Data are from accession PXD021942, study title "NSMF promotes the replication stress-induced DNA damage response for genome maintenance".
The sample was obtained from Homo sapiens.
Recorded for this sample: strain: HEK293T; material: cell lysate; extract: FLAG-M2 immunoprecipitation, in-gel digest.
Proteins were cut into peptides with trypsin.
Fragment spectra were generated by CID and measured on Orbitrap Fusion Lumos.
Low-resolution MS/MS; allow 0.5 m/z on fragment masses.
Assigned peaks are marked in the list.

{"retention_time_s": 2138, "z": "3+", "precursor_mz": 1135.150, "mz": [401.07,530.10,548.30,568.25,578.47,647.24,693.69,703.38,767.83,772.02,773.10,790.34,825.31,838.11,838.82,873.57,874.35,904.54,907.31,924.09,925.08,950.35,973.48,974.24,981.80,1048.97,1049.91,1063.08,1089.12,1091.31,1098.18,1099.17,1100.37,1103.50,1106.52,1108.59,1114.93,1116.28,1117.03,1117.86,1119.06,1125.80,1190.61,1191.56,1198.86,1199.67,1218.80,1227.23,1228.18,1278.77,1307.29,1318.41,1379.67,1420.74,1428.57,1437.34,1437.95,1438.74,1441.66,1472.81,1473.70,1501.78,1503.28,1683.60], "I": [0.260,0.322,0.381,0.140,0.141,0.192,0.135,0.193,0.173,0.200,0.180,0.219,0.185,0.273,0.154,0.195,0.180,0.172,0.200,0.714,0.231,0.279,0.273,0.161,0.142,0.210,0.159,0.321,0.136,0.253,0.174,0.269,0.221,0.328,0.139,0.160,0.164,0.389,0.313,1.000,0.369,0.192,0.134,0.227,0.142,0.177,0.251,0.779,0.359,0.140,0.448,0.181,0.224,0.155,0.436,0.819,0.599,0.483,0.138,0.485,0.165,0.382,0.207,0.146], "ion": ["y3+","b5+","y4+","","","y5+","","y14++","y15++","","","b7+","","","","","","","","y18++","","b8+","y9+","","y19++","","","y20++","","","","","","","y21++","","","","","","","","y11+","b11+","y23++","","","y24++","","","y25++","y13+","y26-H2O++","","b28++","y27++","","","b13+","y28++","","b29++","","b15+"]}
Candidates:
- LDTEAPYC(cam)GPSSYNQGQESGAGC(cam)GPGDVFPER at M+1 - 85%
- other - 15%
Mods: carbamidomethylation on C8 and carbamidomethylation on C23 | Monoisotopic mass: 3401.4201 Da | Matched intensity: 46% | Backbone bonds with an ion: 18 of 31 | Protein match: Keratinocyte proline-rich protein (KPRP, Q5T749) | Position in protein: 523-554 | Precursor neutral mass: 3402.428 Da (M+1 peak)